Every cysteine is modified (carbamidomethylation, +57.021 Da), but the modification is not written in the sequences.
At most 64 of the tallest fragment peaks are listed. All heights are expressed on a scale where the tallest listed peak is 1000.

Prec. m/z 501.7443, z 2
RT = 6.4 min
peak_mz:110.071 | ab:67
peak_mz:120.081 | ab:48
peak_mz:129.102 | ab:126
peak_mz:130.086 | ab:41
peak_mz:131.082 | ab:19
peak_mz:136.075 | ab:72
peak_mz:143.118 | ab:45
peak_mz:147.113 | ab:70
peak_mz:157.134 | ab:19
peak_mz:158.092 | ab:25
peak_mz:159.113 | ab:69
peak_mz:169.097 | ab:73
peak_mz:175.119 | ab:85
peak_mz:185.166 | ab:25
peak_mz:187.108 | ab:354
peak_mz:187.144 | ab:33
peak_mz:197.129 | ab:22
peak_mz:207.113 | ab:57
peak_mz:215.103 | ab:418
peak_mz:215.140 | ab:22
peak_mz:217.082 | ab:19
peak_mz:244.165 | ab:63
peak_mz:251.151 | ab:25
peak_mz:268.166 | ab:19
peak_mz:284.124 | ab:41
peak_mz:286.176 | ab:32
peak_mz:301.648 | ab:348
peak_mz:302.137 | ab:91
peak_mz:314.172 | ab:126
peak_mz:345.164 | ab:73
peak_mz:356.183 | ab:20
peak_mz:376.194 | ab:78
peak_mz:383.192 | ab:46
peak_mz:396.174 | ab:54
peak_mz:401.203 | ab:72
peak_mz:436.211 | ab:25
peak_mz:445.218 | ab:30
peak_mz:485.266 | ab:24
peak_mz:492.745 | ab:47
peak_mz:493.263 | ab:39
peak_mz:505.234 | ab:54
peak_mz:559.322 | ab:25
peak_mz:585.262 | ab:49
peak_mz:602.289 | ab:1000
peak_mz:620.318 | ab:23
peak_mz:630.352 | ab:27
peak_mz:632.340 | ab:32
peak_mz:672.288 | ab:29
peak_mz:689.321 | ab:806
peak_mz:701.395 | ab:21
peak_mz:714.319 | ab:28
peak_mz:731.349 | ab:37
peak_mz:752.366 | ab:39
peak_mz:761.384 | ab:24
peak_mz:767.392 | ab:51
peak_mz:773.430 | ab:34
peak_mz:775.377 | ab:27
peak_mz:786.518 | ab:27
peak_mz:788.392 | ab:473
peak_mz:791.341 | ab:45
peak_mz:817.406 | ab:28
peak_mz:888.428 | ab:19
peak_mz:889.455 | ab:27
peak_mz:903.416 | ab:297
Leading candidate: VDVSPESNR
Reliability: 99%
Calculated mass: 1001.4778 Da
Precursor error: -3.7 ppm
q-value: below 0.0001
Stretches of unproven order: S7-N8
Identified fragments:
peak_mz:110.071 | ab:67 | ion:?
peak_mz:120.081 | ab:48 | ion:?
peak_mz:129.102 | ab:126 | ion:?
peak_mz:130.086 | ab:41 | ion:?
peak_mz:131.082 | ab:19 | ion:?
peak_mz:136.075 | ab:72 | ion:?
peak_mz:143.118 | ab:45 | ion:?
peak_mz:147.113 | ab:70 | ion:?
peak_mz:157.134 | ab:19 | ion:?
peak_mz:158.092 | ab:25 | ion:y1-NH3
peak_mz:159.113 | ab:69 | ion:?
peak_mz:169.097 | ab:73 | ion:?
peak_mz:175.119 | ab:85 | ion:y1
peak_mz:185.166 | ab:25 | ion:?
peak_mz:187.108 | ab:354 | ion:a2
peak_mz:187.144 | ab:33 | ion:?
peak_mz:197.129 | ab:22 | ion:?
peak_mz:207.113 | ab:57 | ion:?
peak_mz:215.103 | ab:418 | ion:b2
peak_mz:215.140 | ab:22 | ion:?
peak_mz:217.082 | ab:19 | ion:ES internal
peak_mz:244.165 | ab:63 | ion:?
peak_mz:251.151 | ab:25 | ion:?
peak_mz:268.166 | ab:19 | ion:?
peak_mz:284.124 | ab:41 | ion:DVS-H2O internal
peak_mz:286.176 | ab:32 | ion:a3
peak_mz:301.648 | ab:348 | ion:y5++
peak_mz:302.137 | ab:91 | ion:DVS internal
peak_mz:314.172 | ab:126 | ion:b3
peak_mz:345.164 | ab:73 | ion:y6++
peak_mz:356.183 | ab:20 | ion:?
peak_mz:376.194 | ab:78 | ion:y3
peak_mz:383.192 | ab:46 | ion:b4-H2O
peak_mz:396.174 | ab:54 | ion:?
peak_mz:401.203 | ab:72 | ion:b4
peak_mz:436.211 | ab:25 | ion:?
peak_mz:445.218 | ab:30 | ion:?
peak_mz:485.266 | ab:24 | ion:?
peak_mz:492.745 | ab:47 | ion:prec-H2O++
peak_mz:493.263 | ab:39 | ion:?
peak_mz:505.234 | ab:54 | ion:y4
peak_mz:559.322 | ab:25 | ion:?
peak_mz:585.262 | ab:49 | ion:y5-NH3
peak_mz:602.289 | ab:1000 | ion:y5
peak_mz:620.318 | ab:23 | ion:?
peak_mz:630.352 | ab:27 | ion:?
peak_mz:632.340 | ab:32 | ion:?
peak_mz:672.288 | ab:29 | ion:y6-NH3
peak_mz:689.321 | ab:806 | ion:y6
peak_mz:701.395 | ab:21 | ion:?
peak_mz:714.319 | ab:28 | ion:?
peak_mz:731.349 | ab:37 | ion:?
peak_mz:752.366 | ab:39 | ion:?
peak_mz:761.384 | ab:24 | ion:?
peak_mz:767.392 | ab:51 | ion:?
peak_mz:773.430 | ab:34 | ion:?
peak_mz:775.377 | ab:27 | ion:?
peak_mz:786.518 | ab:27 | ion:?
peak_mz:788.392 | ab:473 | ion:y7
peak_mz:791.341 | ab:45 | ion:?
peak_mz:817.406 | ab:28 | ion:?
peak_mz:888.428 | ab:19 | ion:?
peak_mz:889.455 | ab:27 | ion:?
peak_mz:903.416 | ab:297 | ion:y8

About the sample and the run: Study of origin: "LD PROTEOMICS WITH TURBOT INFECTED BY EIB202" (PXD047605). Origin (species): Scophthalmus maximus. Sample details: material: liver lipid droplets; time: 48 hours post-injection; treatment: PBS injection (control). The digestion used trypsin. Instrument: Q Exactive HF; fragmentation: HCD.